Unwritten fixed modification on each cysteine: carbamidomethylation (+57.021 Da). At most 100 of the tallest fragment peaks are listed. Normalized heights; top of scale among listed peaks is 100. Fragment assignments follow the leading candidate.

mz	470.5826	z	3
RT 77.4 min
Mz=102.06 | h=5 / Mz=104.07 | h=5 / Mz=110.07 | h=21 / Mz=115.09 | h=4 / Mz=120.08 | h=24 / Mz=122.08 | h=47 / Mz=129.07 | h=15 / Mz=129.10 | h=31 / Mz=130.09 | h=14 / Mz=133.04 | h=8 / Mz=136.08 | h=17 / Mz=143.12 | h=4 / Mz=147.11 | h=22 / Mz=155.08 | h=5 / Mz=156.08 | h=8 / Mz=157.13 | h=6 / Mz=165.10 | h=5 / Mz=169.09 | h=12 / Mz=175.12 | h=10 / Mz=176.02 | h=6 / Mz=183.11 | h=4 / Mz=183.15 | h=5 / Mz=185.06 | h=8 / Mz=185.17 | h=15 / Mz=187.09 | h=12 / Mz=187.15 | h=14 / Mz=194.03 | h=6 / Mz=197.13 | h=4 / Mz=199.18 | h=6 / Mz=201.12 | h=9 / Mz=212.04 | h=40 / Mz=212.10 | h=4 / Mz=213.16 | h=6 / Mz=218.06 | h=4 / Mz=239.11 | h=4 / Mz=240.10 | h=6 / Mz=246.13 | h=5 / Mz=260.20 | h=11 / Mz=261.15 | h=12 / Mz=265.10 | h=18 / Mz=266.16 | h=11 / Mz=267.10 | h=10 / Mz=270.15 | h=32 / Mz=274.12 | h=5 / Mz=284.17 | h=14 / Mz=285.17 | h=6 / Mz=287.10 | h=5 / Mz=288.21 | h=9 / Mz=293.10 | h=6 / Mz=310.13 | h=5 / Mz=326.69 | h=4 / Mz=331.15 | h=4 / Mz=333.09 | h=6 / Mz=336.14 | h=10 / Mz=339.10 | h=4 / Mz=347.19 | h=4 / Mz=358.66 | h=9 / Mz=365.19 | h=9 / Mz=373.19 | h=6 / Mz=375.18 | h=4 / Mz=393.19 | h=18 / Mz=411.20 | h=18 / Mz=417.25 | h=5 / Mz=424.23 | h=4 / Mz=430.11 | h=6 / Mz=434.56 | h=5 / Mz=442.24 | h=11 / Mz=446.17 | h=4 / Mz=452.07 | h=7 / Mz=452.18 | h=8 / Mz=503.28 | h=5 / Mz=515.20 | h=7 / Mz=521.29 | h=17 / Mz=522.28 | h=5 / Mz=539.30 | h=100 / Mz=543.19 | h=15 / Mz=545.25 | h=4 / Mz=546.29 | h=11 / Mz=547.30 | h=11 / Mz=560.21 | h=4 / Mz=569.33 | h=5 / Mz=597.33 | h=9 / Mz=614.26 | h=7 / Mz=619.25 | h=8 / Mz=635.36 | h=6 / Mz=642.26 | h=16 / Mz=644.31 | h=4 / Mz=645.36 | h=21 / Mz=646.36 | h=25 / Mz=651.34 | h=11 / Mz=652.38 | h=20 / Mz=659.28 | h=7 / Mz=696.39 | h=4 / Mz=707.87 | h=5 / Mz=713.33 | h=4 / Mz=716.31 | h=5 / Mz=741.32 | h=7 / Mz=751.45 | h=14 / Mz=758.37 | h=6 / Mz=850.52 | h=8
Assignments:
147.11	y1 +K
284.17	y2 +H
442.24	y4 +GT
539.30	y5 +P
270.15	y5^2+
652.38	y6 +L
326.69	y6^2+
751.45	y7 +V
850.52	y8 +V
287.10	b3 +NN[Deamidated]G
560.21	b5 +CL
659.28	b6 +V
129.10	y1-H2O
130.09	y1-NH3
266.16	y2-H2O
424.23	y4-H2O
521.29	y5-H2O
522.28	y5-NH3
261.15	y5-H2O^2+
635.36	y6-NH3
417.25	y8-NH3^2+
430.11	b4-NH3
543.19	b5-NH3
642.26	b6-NH3
741.32	b7-NH3
333.09	internal N[Deamidated]GC
373.19	internal CLV
393.19	internal PGTH
446.17	internal N[Deamidated]GCL
110.07	imm H
133.04	imm C(cam)
Possible identities:
1. NN[Deamidated]GCLVVLPGTHK [secure]
Elemental formula: C60H100N18O19S
Intensity explained: 42%
Bonds covered: 8 of 12
Observed mass: 1408.726 Da

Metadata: Sample origin: Homo sapiens. Experimental condition: method: Q Exactive, LC-MS/MS. Proteolysis was carried out with trypsin. Fragmentation type: HCD.